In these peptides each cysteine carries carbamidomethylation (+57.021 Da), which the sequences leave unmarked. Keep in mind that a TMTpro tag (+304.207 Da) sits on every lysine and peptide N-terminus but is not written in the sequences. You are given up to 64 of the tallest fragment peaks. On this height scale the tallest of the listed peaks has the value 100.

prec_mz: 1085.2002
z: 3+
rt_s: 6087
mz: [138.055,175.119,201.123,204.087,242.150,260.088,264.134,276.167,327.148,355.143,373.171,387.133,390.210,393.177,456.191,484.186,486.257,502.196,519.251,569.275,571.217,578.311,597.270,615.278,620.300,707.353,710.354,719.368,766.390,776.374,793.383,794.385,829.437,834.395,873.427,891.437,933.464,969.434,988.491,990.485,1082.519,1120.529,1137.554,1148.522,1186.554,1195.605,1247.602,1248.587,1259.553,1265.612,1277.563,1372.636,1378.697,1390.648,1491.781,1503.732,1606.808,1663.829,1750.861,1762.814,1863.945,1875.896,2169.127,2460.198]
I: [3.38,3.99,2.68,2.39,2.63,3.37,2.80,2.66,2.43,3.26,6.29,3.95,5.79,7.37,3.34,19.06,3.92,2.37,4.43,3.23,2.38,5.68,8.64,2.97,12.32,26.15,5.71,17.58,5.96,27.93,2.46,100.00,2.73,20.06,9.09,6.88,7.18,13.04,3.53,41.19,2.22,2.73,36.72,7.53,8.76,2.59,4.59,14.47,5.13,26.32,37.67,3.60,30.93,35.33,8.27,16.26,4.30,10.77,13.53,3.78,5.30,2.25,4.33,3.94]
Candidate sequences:
1. GSEESPPCEILSGDIIQFGVDVTENTR: 99%
Molecular formula: C132[13C]7H222N34[15N]2O51S; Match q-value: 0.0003; Neutral mass: 3252.579 Da; Order taken from the database: G1-E3
Assigned peaks: 794.385 is b5, 990.485 is y9, 1277.563 is b9, 1137.554 is y10, 1390.648 is b10, 1378.697 is y12, 776.374 is b5-H2O, 1265.612 is y11, 707.353 is b4, 834.395 is y7, 484.186 is int PPCE, 719.368 is y6, 1503.732 is b11, 1248.587 is y11-NH3, 1750.861 is y16, 620.300 is y5, 1663.829 is y15, 873.427 is b6-H2O, 597.270 is int PPCEI, 1491.781 is y13, 1148.522 is b8, 933.464 is y8, 891.437 is b6, 373.171 is int LSGD, 766.390 is a5, 390.210 is y3, 710.354 is int PPCEIL, 578.311 is b3, 1863.945 is y17, 1259.553 is b9-H2O, 1247.602 is y11-H2O, 519.251 is y4, 1606.808 is y14, 175.119 is y1, 387.133 is int PCE, 2460.198 is y22, 1762.814 is b14, 1372.636 is b10-H2O, 988.491 is b7, 260.088 is int SGD, 355.143 is int PPC, 569.275 is y10++, 1120.529 is y10-NH3, 201.123 is int LS, 276.167 is y2, 242.150 is int IQ, 1875.896 is b15

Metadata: The sample under study is from Rattus norvegicus. Conditions of this sample: material: hippocampus; time: young adult (8 weeks old at start); tmt mix: ethanol gavage and water gavage rats; fraction: 15. Digested with trypsin. Source instrument: Q Exactive HF.